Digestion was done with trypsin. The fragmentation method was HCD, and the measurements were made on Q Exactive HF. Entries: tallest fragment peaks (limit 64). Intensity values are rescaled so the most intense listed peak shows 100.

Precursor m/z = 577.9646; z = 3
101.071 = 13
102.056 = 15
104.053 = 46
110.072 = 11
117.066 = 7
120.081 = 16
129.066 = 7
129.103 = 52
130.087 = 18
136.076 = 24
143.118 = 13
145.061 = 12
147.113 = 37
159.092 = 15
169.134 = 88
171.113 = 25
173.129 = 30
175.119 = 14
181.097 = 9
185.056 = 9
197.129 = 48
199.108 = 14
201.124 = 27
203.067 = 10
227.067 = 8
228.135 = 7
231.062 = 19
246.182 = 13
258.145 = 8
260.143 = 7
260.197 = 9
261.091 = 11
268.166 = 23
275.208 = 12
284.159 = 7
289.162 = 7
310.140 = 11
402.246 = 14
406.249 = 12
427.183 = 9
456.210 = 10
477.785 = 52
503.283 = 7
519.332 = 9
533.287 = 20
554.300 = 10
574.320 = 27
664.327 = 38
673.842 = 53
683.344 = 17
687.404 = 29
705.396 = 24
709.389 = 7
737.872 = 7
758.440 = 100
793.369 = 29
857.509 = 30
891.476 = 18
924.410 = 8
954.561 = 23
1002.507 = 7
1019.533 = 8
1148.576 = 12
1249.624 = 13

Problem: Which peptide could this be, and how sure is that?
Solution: SGIGAPTEQWGEIMKK (almost certain)

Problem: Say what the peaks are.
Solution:
y1: 147.113
y2: 275.208
y3: 406.249
y4: 519.332
y6: 705.396
y7: 891.476
y8: 1019.533
y9: 1148.576
y10: 1249.624
y11++: 673.842
y13++: 737.872
b2: 145.061
b3: 258.145
y1-H2O: 129.103
y1-NH3: 130.087
y8-NH3: 1002.507
a2: 117.066
GIG internal: 228.135
PTEQ internal: 456.210
immonium Q: 101.071
immonium E: 102.056
immonium M: 104.053
immonium W: 159.092
Likely co-fragmented peptide: LSPVALAQEVK, charge 2, m/z 577.84; its peaks: b2 201.124, y2 246.182, y4 503.283, y5 574.320, y6 687.404, y7 758.440, y8 857.509, y9 954.561